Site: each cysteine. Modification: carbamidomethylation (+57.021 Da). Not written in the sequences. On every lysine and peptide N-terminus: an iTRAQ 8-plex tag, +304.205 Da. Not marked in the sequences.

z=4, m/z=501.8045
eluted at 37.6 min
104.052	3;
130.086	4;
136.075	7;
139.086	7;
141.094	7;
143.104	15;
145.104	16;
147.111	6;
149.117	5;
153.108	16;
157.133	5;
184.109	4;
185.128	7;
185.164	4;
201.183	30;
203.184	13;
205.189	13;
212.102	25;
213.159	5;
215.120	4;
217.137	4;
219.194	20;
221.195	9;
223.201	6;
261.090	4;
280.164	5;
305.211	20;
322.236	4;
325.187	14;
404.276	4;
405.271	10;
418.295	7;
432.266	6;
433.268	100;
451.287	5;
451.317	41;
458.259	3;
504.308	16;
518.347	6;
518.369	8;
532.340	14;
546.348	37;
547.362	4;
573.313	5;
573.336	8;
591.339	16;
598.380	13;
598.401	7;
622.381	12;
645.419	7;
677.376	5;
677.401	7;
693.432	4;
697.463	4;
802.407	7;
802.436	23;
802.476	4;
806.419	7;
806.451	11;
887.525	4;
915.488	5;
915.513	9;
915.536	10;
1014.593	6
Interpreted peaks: cleaved tag at 305.21 | int PNI at 325.19 | a1 at 405.27 | b1 at 433.27 | y1 at 451.32 | b2 at 504.31 | b3 at 591.34 | y3 at 622.38 | b5 at 802.44 | a6 at 887.53 | b6 at 915.51 | b7 at 1014.59
Peptide call: QASPNIVIALAGNK - near certain, 99%
Formula: C75[13C]14H154N24[15N]2O25; Theoretical neutral mass: 2003.1989 Da; Matched intensity: 38%; Backbone bonds with an ion: 8 of 13; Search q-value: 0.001; Source protein: RAB5C, member RAS oncogene family (A0ABI7YHM0); Residues: 122-135; Species: Felis catus; Order not shown by the fragments: P4-N5, I8-A11, G12-N13

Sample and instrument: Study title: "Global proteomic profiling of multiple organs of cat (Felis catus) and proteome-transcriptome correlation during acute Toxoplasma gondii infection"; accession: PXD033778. Organism(s): Felis catus. Experimental condition: time: 7 days post-infection. The sample was digested using trypsin. For these measurements the instrument was TripleTOF 5600.